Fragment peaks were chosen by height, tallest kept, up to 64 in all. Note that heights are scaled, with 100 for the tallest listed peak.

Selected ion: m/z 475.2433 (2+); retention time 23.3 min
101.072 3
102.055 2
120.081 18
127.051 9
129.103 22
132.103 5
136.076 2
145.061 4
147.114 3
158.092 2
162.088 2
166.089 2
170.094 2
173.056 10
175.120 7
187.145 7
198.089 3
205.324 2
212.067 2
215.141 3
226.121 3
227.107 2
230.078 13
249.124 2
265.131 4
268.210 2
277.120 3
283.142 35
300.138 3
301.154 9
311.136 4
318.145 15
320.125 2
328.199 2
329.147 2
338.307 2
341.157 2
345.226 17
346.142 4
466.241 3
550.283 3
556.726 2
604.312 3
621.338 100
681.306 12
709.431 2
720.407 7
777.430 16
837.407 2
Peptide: GDGVFEGIR - 99%
Calculated monoisotopic mass: 948.4665 Da
Matched intensity: 59%
Bonds covered: 5 of 8
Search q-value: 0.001
Measured neutral mass: 948.472 Da
Cleavage: one end was not made by the enzyme
Order taken from the database: G1-D2, F5-E6, G7-I8
Fragment assignments: 175.120 -> y1 | 345.226 -> y3 | 621.338 -> y5 | 720.407 -> y6 | 777.430 -> y7 | 173.056 -> b2 | 230.078 -> b3 | 329.147 -> b4 | 158.092 -> y1-NH3 | 328.199 -> y3-NH3 | 604.312 -> y5-NH3 | 212.067 -> b3-H2O | 311.136 -> b4-H2O | 145.061 -> a2 | 301.154 -> a4 | 466.241 -> precursor-H2O^2 | 249.124 -> internal FE-CO | 277.120 -> internal FE | 102.055 -> immonium E | 120.081 -> immonium F

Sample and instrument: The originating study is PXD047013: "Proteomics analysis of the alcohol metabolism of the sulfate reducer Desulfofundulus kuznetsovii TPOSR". Source organism: Desulfofundulus sp. TPOSR. The sample: strain: TPOSR (DSM 110707); genome: GCF_011393055.1; material: cells; time: mid-exponential phase. Protein cleavage by trypsin. These are HCD spectra acquired on Orbitrap Exploris 480.